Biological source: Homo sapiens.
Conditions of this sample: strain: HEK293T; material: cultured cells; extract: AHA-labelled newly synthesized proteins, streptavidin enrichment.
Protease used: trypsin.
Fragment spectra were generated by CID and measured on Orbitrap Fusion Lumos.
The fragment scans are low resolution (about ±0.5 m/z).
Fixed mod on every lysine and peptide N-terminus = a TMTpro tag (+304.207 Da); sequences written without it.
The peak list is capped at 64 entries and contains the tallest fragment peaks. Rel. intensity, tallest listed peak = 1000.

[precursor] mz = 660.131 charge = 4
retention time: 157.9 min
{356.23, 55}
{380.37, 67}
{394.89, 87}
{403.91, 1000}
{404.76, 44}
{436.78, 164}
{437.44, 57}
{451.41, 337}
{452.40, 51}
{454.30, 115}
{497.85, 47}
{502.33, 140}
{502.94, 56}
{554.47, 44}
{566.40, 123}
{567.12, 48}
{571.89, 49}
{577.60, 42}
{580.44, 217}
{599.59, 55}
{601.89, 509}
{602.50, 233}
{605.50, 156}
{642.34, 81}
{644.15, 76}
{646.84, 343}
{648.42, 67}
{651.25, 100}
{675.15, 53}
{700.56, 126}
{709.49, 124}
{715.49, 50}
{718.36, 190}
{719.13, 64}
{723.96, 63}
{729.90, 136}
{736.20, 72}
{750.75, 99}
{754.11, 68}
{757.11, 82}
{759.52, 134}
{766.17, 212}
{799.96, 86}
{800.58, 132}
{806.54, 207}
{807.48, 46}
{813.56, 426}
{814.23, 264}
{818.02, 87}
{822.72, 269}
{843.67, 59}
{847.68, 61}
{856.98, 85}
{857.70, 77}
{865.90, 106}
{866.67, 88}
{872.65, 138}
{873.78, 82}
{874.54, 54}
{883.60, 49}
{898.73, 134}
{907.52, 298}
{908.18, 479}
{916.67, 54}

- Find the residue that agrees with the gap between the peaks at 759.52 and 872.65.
  Gap 113.13: leucine or isoleucine (L/I), residue mass 113.08.

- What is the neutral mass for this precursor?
  2636.495 Da. Working: subtract the proton mass 1.00728 from the m/z, then multiply by 4.

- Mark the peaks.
  y4^2 (403.91); y1 (451.41); y1 iso1 (452.40); y5^2 (454.30); y6^2 (497.85); y7^2 (554.47); y2 (580.44); b8^2 (601.89); y3 (709.49); b10^2 (715.49); y11^2 (754.11); b11-H2O^2 (757.11); b4 (759.52); b11^2 (766.17); y4 (806.54); y4 iso1 (807.48); b12-H2O^2 (813.56); y12^2 (818.02); b12^2 (822.72); b5 (872.65); b5 iso1 (873.78); y13^2 (883.60); y5 (907.52); b14^2 (916.67)

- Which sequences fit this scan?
  EVLLLMQALNTLSTPEEK
Reliability: secure, 99%

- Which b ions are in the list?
  b4, b5, b8, b10, b11, b12 and b14.

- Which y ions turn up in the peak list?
  y1, y2, y3, y4, y5, y6, y7, y11, y12 and y13.

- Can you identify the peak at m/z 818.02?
  The annotation at m/z 818.02 is y12^2, which stands for the last 12 residues (QALNTLSTPEEK), charge 2+.

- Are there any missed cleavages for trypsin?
  None.